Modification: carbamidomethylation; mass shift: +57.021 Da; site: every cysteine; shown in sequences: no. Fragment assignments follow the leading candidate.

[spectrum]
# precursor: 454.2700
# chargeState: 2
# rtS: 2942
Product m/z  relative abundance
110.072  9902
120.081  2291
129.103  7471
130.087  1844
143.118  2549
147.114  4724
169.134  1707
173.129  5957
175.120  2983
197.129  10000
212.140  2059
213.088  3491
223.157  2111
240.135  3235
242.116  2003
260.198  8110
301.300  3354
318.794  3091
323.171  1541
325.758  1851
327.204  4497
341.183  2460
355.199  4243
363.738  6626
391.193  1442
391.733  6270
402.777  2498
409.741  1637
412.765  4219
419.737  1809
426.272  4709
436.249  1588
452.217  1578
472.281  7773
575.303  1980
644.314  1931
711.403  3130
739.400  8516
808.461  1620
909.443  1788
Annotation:
147.114 y1+
260.198 y2+
472.281 y4+
711.403 y7+
808.461 y8+
197.129 b2+
323.171 b4+
436.249 b5+
129.103 y1-H2O+
130.087 y1-NH3+
169.134 a2+
240.135 internal-S[Dehydrated]GL
Match: VPS[Dehydrated]GLPDLK
Estimated confidence: favoured, 75%
Next best: VPSGLPD[Dehydrated]LK (outside chance, 5%)

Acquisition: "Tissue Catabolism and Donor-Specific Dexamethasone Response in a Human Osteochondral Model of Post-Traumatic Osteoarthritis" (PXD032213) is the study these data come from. The sample analysed here came from Homo sapiens. Conditions of this sample: material: articular cartilage; clinical group: normal (Collins grade 0-1); treatment: no treatment; time: 21 days culture; medium: low-glucose phenol red-free DMEM. The peptides result from digestion with trypsin. Spectra were acquired by HCD fragmentation; the instrument was Q Exactive HF-X.